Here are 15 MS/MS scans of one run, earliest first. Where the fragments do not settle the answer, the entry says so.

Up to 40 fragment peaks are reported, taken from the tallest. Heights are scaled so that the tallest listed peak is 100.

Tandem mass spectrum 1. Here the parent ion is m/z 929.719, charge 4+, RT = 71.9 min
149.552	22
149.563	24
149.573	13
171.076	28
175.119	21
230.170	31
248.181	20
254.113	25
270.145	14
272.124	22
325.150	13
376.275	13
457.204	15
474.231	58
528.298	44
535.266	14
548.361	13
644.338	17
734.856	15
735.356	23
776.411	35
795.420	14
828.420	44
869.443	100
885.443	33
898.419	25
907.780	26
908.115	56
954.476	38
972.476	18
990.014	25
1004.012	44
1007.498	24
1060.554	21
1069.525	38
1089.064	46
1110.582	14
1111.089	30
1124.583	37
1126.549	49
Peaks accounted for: 175.119 y1, 474.231 y4, 644.338 y6, 828.420 y8, 885.443 y9, 972.476 y10, 1069.525 y11, 535.266 y11(2+), 1126.549 y12, 734.856 y16(2+), 528.298 b4, 795.420 b7, 776.411 b12(2+), 869.443 b14(2+), 954.476 b16(2+), 1004.012 b17(2+), 1060.554 b18(2+), 1089.064 b19(2+), 1124.583 b20(2+), 457.204 y4-NH3, 171.076 internal P[Oxidation]G, 254.113 internal P[Oxidation]GT-H2O, 270.145 internal P[Oxidation]GV, 272.124 internal P[Oxidation]GT, 325.150 internal GPP[Oxidation]G, 230.170 intact tag, 735.356 y16(2+) iso1
Proposed sequence: [TMT6plex]-GPSGPP[Oxidation]GP[Oxidation]DGNK[TMT6plex]GEP[Oxidation]GVLGAP[Oxidation]GTAGPSGPSGLP[Oxidation]GER
Reliability: 35%

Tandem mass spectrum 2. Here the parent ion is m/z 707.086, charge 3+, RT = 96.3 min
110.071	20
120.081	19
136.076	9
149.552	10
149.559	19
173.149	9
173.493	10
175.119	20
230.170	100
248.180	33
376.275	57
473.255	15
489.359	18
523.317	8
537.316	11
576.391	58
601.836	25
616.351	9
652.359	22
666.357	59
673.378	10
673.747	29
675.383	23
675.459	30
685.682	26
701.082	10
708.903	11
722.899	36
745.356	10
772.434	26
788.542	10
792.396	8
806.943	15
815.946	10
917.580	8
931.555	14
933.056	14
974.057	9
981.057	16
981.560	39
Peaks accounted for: 376.275 y1, 489.359 y2, 576.391 y3, 675.459 y4, 788.542 y5, 917.580 y6, 537.316 b4(2+), 601.836 b5(2+), 666.357 b6(2+), 722.899 b7(2+), 772.434 b8(2+), 815.946 b9(2+), 806.943 b9-H2O(2+), 701.082 prec-H2O(3+), 616.351 internal K[TMT6plex]EE, 230.170 intact tag
Proposed sequence: [TMT6plex]-K[Succinyl]K[TMT6plex]EEEELVSLK[TMT6plex]
Reliability: 70%

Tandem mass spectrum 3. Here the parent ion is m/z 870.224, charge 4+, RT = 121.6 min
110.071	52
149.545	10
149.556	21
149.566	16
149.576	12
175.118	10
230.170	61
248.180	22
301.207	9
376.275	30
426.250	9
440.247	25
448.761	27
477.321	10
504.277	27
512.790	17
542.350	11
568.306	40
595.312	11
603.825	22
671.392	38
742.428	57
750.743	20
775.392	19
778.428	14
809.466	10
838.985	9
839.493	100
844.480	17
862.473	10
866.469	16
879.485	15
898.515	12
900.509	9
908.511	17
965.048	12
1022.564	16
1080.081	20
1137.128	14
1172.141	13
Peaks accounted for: 376.275 y1, 477.321 y2, 844.480 y11(2+), 908.511 y12(2+), 965.048 y13(2+), 1022.564 y14(2+), 1080.081 y15(2+), 1172.141 y17(2+), 301.207 b1, 542.350 b3, 671.392 b4, 742.428 b5, 879.485 b6, 440.247 b6(2+), 504.277 b7(2+), 568.306 b8(2+), 603.825 b9(2+), 775.392 b12(2+), 595.312 b9-NH3(2+), 110.071 immonium H, 230.170 intact tag
Proposed sequence: [TMT6plex]-ALQEAHQQALDDLQAEED[Dehydrated]K[TMT6plex]VNTLTK[TMT6plex]
Reliability: 40%
Alternatives: [TMT6plex]-ALQEAHQQALDDLQAE[Dehydrated]EDK[TMT6plex]VNTLTK[TMT6plex] [25%]; [TMT6plex]-ALQEAHQQALDDLQAEE[Dehydrated]DK[TMT6plex]VNTLTK[TMT6plex] [25%]

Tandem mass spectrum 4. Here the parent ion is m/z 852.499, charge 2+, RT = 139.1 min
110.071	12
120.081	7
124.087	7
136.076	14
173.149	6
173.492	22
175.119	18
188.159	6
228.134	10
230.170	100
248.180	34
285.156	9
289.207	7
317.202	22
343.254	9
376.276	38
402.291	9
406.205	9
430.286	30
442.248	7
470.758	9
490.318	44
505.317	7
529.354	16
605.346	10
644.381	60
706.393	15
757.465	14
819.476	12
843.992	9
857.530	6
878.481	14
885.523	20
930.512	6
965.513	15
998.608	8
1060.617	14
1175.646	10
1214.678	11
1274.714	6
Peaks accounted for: 376.276 y1, 490.318 y2, 605.346 y3, 706.393 y4, 819.476 y5, 1060.617 y7, 1175.646 y8, 1274.714 y9, 317.202 b1, 430.286 b2, 529.354 b3, 644.381 b4, 757.465 b5, 885.523 b6, 998.608 b7, 1214.678 b9, 930.512 y6-NH3, 289.207 a1, 402.291 a2, 857.530 a6, 843.992 prec-NH3(2+), 230.170 intact tag
Proposed sequence: [TMT6plex]-SLVDLQLTN[Deamidated]NK[TMT6plex]
Reliability: 99%
PTMs: a TMT 6/10/11-plex tag on the N-terminus, deamidation on N9 and a TMT 6/10/11-plex tag on K11; Cleavages seen: 10 of 10

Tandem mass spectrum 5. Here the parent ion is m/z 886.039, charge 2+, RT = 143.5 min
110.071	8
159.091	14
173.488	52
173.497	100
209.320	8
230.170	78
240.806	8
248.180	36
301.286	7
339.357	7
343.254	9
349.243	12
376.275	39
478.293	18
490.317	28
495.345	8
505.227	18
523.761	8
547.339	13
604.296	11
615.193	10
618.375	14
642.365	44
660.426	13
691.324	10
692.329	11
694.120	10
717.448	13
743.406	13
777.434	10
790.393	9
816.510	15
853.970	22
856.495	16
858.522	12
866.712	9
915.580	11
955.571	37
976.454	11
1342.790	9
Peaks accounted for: 376.275 y1, 490.317 y2, 547.339 y3, 618.375 y4, 717.448 y5, 816.510 y6, 915.580 y7, 642.365 b3, 743.406 b4, 856.495 b5, 955.571 b6, 230.170 intact tag
Proposed sequence: [TMT6plex]-K[Lactyl]PDTIVVVAGNK[TMT6plex]
Reliability: 75%

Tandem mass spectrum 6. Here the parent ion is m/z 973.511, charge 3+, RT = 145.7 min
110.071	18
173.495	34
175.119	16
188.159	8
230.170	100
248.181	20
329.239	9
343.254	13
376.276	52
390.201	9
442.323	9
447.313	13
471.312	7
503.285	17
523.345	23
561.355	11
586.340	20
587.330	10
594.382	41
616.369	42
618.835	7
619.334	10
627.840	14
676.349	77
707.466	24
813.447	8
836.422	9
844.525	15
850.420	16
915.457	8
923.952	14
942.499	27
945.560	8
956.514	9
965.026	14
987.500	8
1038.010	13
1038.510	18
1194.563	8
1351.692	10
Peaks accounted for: 376.276 y1, 523.345 y2, 594.382 y3, 707.466 y4, 844.525 y5, 618.835 b6(2+), 1351.692 b7, 676.349 b7(2+), 850.420 b11(2+), 923.952 b12(2+), 1038.010 b14(2+), 110.071 immonium H, 230.170 intact tag, 619.334 b6(2+) iso1, 1038.510 b14(2+) iso1
Proposed sequence: [TMT6plex]-YENEK[TMT6plex]NN[Deamidated]GAGYFVEHLAFK[TMT6plex]
Reliability: 95%
PTMs: a TMT 6/10/11-plex tag on the N-terminus, a TMT 6/10/11-plex tag on K5, deamidation on N7 and a TMT 6/10/11-plex tag on K19; Cleavages seen: 9 of 18

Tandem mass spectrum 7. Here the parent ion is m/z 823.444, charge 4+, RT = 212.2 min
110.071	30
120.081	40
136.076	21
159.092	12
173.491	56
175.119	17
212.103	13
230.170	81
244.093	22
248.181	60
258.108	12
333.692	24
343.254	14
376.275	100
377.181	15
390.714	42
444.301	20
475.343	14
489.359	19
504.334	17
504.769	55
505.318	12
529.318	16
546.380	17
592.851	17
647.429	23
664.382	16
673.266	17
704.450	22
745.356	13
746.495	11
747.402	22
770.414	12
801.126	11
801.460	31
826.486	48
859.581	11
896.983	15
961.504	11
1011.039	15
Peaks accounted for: 175.119 y1, 770.414 y7, 592.851 y9(2+), 747.402 y11(2+), 896.983 y13(2+), 961.504 y14(2+), 1011.039 y15(2+), 343.254 b1, 444.301 b2, 826.486 b6, 110.071 immonium H, 159.092 immonium W, 230.170 intact tag
Proposed sequence: [TMT6plex]-LTPIGDPTM[Oxidation]VVEWLH[Carbamidomethyl]DGK[TMT6plex]PLEAANR
Reliability: 35%
Alternatives: [TMT6plex]-LTPIGDP[Oxidation]TMVVEWLH[Carbamidomethyl]DGK[TMT6plex]PLEAANR [5%]

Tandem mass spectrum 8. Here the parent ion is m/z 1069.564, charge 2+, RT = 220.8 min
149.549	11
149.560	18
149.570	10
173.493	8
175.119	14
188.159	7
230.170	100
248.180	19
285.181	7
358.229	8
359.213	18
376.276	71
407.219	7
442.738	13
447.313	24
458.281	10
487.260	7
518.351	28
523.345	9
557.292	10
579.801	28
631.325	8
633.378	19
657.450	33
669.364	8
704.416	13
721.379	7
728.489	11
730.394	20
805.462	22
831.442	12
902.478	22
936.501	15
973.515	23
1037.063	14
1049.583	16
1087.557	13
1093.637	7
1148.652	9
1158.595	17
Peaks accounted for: 376.276 y1, 523.345 y2, 1093.637 y8, 230.170 intact tag
Proposed sequence: [TMT6plex]-C[Carbamidomethyl]SFSFANGTAVLEFK[TMT6plex] isolated at M+2
Reliability: 60%

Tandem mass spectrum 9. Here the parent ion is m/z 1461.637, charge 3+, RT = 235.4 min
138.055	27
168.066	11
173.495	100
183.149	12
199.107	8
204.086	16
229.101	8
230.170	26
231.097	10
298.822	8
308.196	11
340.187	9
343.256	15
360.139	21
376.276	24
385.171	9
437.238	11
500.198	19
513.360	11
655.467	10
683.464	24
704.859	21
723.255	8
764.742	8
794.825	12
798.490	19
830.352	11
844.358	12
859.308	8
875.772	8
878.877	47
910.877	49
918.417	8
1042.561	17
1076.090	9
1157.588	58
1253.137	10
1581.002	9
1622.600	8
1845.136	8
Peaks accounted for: 910.877 y16(2+), 343.256 b1, 513.360 b3, 683.464 b5, 798.490 b6, 1042.561 b8, 1157.588 b9, 918.417 y8-CH4SO, 878.877 y16-CH4SO(2+), 655.467 a5, 308.196 internal PPL, 340.187 internal PLE, 360.139 internal TEE, 385.171 internal DPTA, 437.238 internal PPLE, 500.198 internal PTADD, 230.170 intact tag
Proposed sequence: [TMT6plex]-LGLGIDEDDPTADDSSAAVTEEMPPLEGDDDTSRM[Oxidation]EEVD isolated at M+1
Reliability: 40%
Alternatives: [TMT6plex]-LGLGIDEDDPTADDSSAAVTEEMP[Oxidation]PLEGDDDTSRMEEVD isolated at M+1 [5%]; [TMT6plex]-LGLGIDEDDPTADDSSAAVTEEMPP[Oxidation]LEGDDDTSRMEEVD isolated at M+1 [5%]

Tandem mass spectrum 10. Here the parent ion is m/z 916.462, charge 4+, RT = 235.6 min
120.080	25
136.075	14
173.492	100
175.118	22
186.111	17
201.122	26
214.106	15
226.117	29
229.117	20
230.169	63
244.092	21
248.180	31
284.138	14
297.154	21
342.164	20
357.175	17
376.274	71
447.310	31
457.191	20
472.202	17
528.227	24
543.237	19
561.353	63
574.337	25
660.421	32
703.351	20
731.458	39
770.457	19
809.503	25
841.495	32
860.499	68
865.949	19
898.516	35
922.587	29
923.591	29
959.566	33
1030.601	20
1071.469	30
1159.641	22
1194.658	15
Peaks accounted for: 175.118 y1, 1071.469 y9, 574.337 b4, 770.457 b6, 841.495 b7, 898.516 b8, 1194.658 b11, 120.080 immonium F, 136.075 immonium Y, 230.169 intact tag
Proposed sequence: [TMT6plex]-AVSSPVAGPAQPPPWPQPVPWSQPAFYDSSER isolated at M+1
Reliability: 60%

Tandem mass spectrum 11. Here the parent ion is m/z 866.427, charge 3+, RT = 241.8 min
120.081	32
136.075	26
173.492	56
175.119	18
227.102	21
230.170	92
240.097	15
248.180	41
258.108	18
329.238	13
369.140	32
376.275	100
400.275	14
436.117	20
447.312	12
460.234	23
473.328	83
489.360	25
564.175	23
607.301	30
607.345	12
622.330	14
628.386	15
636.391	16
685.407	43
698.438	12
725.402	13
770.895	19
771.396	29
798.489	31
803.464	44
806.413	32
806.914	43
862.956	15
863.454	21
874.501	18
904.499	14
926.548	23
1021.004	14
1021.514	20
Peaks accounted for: 175.119 y1, 460.234 y4, 607.301 y5, 329.238 b1, 400.275 b2, 628.386 b4, 685.407 b5, 798.489 b6, 926.548 b7, 120.081 immonium F, 136.075 immonium Y, 230.170 intact tag
Proposed sequence: [TMT6plex]-VALDGIQC[Carbamidomethyl]LGGN[Deamidated]GYINDFPMGR
Reliability: 75%
Alternatives: [TMT6plex]-VALDGIQC[Carbamidomethyl]LGGNGYIN[Deamidated]DFPMGR [15%]

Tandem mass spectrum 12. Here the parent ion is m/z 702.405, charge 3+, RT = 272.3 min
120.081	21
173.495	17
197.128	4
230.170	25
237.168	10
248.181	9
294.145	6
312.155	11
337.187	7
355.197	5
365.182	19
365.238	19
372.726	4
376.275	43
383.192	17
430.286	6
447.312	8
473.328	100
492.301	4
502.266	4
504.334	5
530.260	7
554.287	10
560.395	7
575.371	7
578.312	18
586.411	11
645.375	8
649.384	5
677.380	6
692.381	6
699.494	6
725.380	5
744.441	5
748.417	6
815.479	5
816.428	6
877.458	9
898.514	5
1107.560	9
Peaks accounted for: 376.275 y1, 473.328 y2, 237.168 y2(2+), 586.411 y3, 699.494 y4, 1107.560 b8, 120.081 immonium F, 230.170 intact tag
Proposed sequence: [TMT6plex]-Q[Ammonia-loss]LSAFGQYVAEILPK[TMT6plex]
Reliability: 20%
Alternatives: [TMT6plex]-QLSAFGQ[Ammonia-loss]YVAEILPK[TMT6plex] [20%]

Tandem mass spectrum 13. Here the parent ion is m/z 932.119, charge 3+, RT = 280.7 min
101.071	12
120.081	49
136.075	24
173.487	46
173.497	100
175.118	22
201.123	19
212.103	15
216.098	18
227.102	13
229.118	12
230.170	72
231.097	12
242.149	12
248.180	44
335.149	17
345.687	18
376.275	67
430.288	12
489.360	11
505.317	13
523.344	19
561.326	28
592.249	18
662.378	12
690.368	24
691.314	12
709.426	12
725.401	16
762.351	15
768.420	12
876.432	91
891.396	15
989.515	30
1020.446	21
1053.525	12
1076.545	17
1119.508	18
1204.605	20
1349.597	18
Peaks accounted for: 175.118 y1, 335.149 y2, 592.249 y4, 691.314 y5, 762.351 y6, 891.396 y7, 1020.446 y8, 1119.508 y9, 1349.597 y11, 430.288 b1, 561.326 b2, 690.368 b3, 345.687 b3(2+), 876.432 b5, 989.515 b6, 1076.545 b7, 1204.605 b8, 662.378 a3, 201.123 internal LS, 216.098 internal SQ, 229.118 internal DL, 231.097 internal TE, 242.149 internal QL, 101.071 immonium Q, 230.170 intact tag
Proposed sequence: [TMT6plex]-K[Lactyl]MEADLSQLQTEVEEAVQEC[Carbamidomethyl]R
Reliability: 75%

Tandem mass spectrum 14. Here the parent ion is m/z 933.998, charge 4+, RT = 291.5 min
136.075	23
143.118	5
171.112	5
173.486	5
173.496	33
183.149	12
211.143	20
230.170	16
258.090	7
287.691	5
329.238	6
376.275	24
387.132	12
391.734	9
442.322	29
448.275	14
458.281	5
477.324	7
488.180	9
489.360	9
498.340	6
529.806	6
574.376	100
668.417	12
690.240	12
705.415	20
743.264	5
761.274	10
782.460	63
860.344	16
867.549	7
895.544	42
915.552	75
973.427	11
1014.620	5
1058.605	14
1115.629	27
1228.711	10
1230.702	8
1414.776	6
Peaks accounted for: 376.275 y1, 477.324 y2, 574.376 y3, 287.691 y3(2+), 705.415 y4, 915.552 y6, 458.281 y6(2+), 1014.620 y7, 1230.702 y9, 329.238 b1, 442.322 b2, 668.417 b4, 782.460 b5, 895.544 b6, 1058.605 b7, 1115.629 b8, 1228.711 b9, 1414.776 b11, 867.549 a6, 143.118 internal GI-CO, 171.112 internal GI, 183.149 internal LP-CO, 211.143 internal LP, 258.090 internal PC[Carbamidomethyl], 387.132 internal EPC[Carbamidomethyl], 488.180 internal PC[Carbamidomethyl]ET, 690.240 internal PC[Carbamidomethyl]ETSD, 136.075 immonium Y, 230.170 intact tag
Proposed sequence: [TMT6plex]-VLPENIYGIGEPC[Carbamidomethyl]ETSDAVLISEVPLMPTK[TMT6plex] isolated at M+3
Reliability: 99%
PTMs: a TMT 6/10/11-plex tag on the N-terminus, carbamidomethylation on C13 and a TMT 6/10/11-plex tag on K30; Cleavages seen: 16 of 29

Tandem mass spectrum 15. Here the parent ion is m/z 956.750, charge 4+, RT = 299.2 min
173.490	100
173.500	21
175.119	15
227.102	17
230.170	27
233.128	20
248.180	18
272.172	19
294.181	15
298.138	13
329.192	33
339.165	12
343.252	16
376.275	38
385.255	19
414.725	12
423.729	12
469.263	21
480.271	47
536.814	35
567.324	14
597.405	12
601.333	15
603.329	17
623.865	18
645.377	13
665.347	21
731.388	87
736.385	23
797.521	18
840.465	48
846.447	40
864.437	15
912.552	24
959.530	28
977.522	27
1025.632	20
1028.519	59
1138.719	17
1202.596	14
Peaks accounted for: 376.275 y1, 665.347 y3, 736.385 y4, 864.437 y5, 977.522 y6, 645.377 b5, 846.447 b7, 959.530 b8, 230.170 intact tag
Proposed sequence: [TMT6plex]-TATAASNLIEVFVDGQSVMVEPGTTVLQAC[Carbamidomethyl]EK[TMT6plex]
Reliability: 90%
PTMs: a TMT 6/10/11-plex tag on the N-terminus, carbamidomethylation on C30 and a TMT 6/10/11-plex tag on K32; Cleavages seen: 8 of 31

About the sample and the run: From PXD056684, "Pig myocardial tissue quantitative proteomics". The sample under study is from Sus scrofa domesticus. Enzymatic digestion was performed using trypsin. Mass spectrometer Orbitrap Fusion, fragmentation HCD.